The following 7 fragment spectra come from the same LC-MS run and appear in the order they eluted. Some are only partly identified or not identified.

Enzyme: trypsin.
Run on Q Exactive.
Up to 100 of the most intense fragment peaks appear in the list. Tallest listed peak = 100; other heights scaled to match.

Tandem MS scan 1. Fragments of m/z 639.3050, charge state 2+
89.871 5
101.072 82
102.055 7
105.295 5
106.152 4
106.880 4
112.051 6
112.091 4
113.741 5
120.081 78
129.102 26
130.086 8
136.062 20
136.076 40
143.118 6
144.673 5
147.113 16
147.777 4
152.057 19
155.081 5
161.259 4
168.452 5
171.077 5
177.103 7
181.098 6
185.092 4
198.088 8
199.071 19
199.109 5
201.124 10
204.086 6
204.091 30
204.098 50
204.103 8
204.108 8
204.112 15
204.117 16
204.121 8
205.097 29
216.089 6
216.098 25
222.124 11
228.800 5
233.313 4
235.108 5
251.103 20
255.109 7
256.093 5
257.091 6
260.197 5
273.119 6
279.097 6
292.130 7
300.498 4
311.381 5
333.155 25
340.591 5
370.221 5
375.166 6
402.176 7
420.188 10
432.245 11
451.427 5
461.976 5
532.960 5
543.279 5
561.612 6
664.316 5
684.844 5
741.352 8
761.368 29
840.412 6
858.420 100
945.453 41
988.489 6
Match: FGQSPPSTEAEK
Match probability: 99%
Molecular formula: C55H84N14O21
Calculated mass: 1276.5935 Da
Share of listed intensity explained: 48%
Measured neutral mass: 1276.595 Da
Order not shown by the fragments: F1-G2, S7-E11
Explained peaks: 147.11 -> y1; 664.32 -> y6; 761.37 -> y7; 858.42 -> y8; 945.45 -> y9; 205.10 -> b2; 333.16 -> b3; 420.19 -> b4; 129.10 -> y1-H2O; 130.09 -> y1-NH3; 840.41 -> y8-H2O; 402.18 -> b4-H2O; 177.10 -> a2; 255.11 -> internal GQS-H2O; 273.12 -> internal GQS; 101.07 -> imm Q; 102.06 -> imm E; 120.08 -> imm F

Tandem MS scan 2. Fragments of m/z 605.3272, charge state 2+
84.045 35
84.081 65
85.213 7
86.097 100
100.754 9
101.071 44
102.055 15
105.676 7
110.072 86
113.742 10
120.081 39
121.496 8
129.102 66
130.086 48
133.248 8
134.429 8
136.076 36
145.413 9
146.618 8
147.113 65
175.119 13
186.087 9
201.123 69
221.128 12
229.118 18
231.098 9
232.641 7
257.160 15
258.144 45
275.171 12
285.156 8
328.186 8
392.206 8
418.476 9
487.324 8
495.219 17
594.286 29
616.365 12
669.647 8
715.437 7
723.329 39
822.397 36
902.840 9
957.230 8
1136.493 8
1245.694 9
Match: DLEHVEVLQK
Match probability: 99%
Molecular formula: C53H88N14O18
Calculated mass: 1208.6401 Da
Share of listed intensity explained: 76%
Measured neutral mass: 1208.640 Da
Order not shown by the fragments: D1-L2, E3-H4
Explained peaks: 147.11 -> y1; 275.17 -> y2; 487.32 -> y4; 616.37 -> y5; 715.44 -> y6; 229.12 -> b2; 495.22 -> b4; 594.29 -> b5; 723.33 -> b6; 822.40 -> b7; 129.10 -> y1-H2O; 130.09 -> y1-NH3; 257.16 -> y2-H2O; 258.14 -> y2-NH3; 201.12 -> a2; 328.19 -> internal VEV; 84.05 -> imm E-H2O; 84.08 -> imm K-NH3; 86.10 -> imm L/I; 101.07 -> imm Q; 102.06 -> imm E; 110.07 -> imm H

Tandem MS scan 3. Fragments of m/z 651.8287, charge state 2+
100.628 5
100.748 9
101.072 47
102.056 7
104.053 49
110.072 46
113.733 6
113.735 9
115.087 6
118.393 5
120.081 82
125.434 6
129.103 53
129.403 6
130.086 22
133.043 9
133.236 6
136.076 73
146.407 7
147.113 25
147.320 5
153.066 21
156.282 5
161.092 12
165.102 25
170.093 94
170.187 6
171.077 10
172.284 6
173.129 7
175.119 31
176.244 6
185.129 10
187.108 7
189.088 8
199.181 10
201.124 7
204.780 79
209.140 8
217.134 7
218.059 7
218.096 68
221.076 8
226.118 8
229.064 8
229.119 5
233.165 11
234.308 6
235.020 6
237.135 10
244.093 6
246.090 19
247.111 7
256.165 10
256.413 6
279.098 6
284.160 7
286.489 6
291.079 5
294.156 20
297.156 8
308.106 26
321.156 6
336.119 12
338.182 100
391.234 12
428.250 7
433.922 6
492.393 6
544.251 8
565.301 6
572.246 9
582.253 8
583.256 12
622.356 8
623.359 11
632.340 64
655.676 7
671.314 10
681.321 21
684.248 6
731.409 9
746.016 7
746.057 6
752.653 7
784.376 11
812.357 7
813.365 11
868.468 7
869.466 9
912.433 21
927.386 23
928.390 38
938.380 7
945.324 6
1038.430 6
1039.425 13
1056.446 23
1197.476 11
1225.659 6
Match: YDGVHVPGSPFK
Match probability: 99%
Molecular formula: C61H87N15O17
Calculated mass: 1301.6404 Da
Share of listed intensity explained: 28%
Measured neutral mass: 1301.643 Da
Order not shown by the fragments: Y1-D2, P7-S9, P10-F11
Explained peaks: 147.11 -> y1; 391.23 -> y3; 632.34 -> y6; 731.41 -> y7; 868.47 -> y8; 279.10 -> b2; 336.12 -> b3; 572.25 -> b5; 671.31 -> b6; 129.10 -> y1-H2O; 130.09 -> y1-NH3; 544.25 -> a5; 294.16 -> internal GVH; 110.07 -> imm H; 120.08 -> imm F; 136.08 -> imm Y
Probable second peptide in the scan: NMQDMVEDYR, charge 2, m/z 650.77; its peaks: 175.12 -> y1; 246.09 -> b2; 338.18 -> y2; 582.25 -> y4; 681.32 -> y5; 812.36 -> y6; 927.39 -> y7

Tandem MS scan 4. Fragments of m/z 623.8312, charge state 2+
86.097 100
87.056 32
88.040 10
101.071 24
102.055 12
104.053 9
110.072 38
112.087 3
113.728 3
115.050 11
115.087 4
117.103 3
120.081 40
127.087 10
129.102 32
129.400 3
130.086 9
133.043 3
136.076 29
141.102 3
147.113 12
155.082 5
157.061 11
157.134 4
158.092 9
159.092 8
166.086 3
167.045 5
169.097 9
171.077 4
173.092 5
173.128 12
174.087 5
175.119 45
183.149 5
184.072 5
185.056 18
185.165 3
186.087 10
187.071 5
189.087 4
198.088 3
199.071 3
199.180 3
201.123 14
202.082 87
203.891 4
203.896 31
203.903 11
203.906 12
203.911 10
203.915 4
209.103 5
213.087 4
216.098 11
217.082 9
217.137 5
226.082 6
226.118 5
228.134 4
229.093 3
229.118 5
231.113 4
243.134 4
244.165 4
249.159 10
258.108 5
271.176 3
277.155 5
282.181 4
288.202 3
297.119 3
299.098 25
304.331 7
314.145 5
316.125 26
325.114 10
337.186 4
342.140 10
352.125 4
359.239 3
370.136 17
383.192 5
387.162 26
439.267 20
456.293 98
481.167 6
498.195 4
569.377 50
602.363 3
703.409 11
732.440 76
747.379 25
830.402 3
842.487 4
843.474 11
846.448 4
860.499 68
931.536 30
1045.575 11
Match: SNNAQYLPALR
Match probability: 99%
Molecular formula: C54H87N17O17
Calculated mass: 1245.6466 Da
Share of listed intensity explained: 62%
Measured neutral mass: 1245.648 Da
Order not shown by the fragments: S1-N2
Explained peaks: 175.12 -> y1; 288.20 -> y2; 359.24 -> y3; 456.29 -> y4; 569.38 -> y5; 732.44 -> y6; 860.50 -> y7; 931.54 -> y8; 1045.58 -> y9; 202.08 -> b2; 316.13 -> b3; 387.16 -> b4; 158.09 -> y1-NH3; 271.18 -> y2-NH3; 439.27 -> y4-NH3; 843.47 -> y7-NH3; 184.07 -> b2-H2O; 185.06 -> b2-NH3; 299.10 -> b3-NH3; 370.14 -> b4-NH3; 498.20 -> b5-NH3; 174.09 -> a2; 141.10 -> internal PA-CO; 169.10 -> internal PA; 186.09 -> internal NA; 229.09 -> internal NN; 249.16 -> internal YL-CO; 277.16 -> internal YL; 282.18 -> internal LPA; 314.15 -> internal NAQ; 86.10 -> imm L/I; 87.06 -> imm N; 101.07 -> imm Q; 112.09 -> imm R-NH3; 136.08 -> imm Y

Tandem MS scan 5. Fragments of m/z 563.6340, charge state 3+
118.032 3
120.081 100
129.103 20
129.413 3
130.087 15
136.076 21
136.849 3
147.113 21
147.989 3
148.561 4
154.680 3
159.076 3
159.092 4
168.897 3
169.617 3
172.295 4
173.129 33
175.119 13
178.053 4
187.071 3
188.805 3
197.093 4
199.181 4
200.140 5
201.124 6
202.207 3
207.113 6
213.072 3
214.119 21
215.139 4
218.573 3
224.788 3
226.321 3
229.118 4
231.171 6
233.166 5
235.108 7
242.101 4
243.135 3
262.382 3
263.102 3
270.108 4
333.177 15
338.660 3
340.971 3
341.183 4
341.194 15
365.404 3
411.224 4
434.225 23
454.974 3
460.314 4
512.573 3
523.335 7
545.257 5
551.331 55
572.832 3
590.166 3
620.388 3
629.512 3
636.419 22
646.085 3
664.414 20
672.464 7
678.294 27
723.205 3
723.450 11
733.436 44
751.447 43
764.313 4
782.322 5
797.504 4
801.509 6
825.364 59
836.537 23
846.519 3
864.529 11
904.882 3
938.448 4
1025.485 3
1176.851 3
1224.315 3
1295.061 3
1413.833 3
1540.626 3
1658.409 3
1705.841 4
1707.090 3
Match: (+42.01)-AARPLISIFDETGEK
Match probability: 99%
Molecular formula: C75H121N19O25
Calculated mass: 1687.8781 Da
Share of listed intensity explained: 70%
Measured neutral mass: 1687.880 Da
Order not shown by the fragments: A1-R3, P4-L5, D10-E11, G13-E14
Explained peaks: 147.11 -> y1; 333.18 -> y3; 434.23 -> y4; 678.29 -> y6; 825.36 -> y7; 938.45 -> y8; 1025.49 -> y9; 341.19 -> b3; 551.33 -> b5; 664.41 -> b6; 751.45 -> b7; 864.53 -> b8; 129.10 -> y1-H2O; 130.09 -> y1-NH3; 545.26 -> y5-H2O; 733.44 -> b7-H2O; 846.52 -> b8-H2O; 523.34 -> a5; 636.42 -> a6; 723.45 -> a7; 836.54 -> a8; 159.08 -> internal TG; 173.13 -> internal IS-CO; 187.07 -> internal GE; 201.12 -> internal IS; 235.11 -> internal FD-CO; 263.10 -> internal FD; 120.08 -> imm F

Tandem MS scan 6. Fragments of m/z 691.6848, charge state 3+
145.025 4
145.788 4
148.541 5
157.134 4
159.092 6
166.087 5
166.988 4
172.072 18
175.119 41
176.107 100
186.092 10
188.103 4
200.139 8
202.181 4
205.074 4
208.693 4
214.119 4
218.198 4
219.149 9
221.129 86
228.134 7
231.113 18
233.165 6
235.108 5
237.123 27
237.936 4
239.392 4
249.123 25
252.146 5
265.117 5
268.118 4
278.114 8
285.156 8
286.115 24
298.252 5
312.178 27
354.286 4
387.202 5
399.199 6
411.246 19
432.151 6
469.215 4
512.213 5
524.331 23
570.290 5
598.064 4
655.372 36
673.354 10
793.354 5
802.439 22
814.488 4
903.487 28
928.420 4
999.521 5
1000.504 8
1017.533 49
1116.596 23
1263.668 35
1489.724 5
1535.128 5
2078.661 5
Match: FTYNGNIFVNTFMLVHR
Match probability: 99%
Molecular formula: C97H141N25O24S
Calculated mass: 2072.0302 Da
Share of listed intensity explained: 68%
Measured neutral mass: 2072.033 Da
Order not shown by the fragments: F1-T2, Y3-I7
Explained peaks: 175.12 -> y1; 312.18 -> y2; 411.25 -> y3; 524.33 -> y4; 655.37 -> y5; 802.44 -> y6; 903.49 -> y7; 1017.53 -> y8; 1116.60 -> y9; 1263.67 -> y10; 249.12 -> b2; 999.52 -> y8-H2O; 1000.50 -> y8-NH3; 231.11 -> b2-H2O; 793.35 -> b7-NH3; 221.13 -> a2; 172.07 -> internal NG; 200.14 -> internal NI-CO; 214.12 -> internal VN; 228.13 -> internal NI; 237.12 -> internal TY-CO; 265.12 -> internal TY; 278.11 -> internal YN; 285.16 -> internal GNI; 286.12 -> internal NGN; 399.20 -> internal NGNI

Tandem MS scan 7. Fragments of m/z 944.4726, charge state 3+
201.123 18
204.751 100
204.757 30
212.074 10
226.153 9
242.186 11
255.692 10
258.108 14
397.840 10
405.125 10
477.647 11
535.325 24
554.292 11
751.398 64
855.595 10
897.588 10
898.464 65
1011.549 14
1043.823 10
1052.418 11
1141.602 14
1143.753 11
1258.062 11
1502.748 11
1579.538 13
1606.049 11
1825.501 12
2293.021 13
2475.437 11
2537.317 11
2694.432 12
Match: LSISNLDFGVSDSDIQELFSEFGALK
Match probability: 60%
Measured neutral mass: 2830.396 Da
Explained peaks: 535.33 -> y5; 751.40 -> y7; 898.46 -> y8; 1011.55 -> y9; 201.12 -> b2; 242.19 -> y2-H2O; 405.13 -> internal SDSD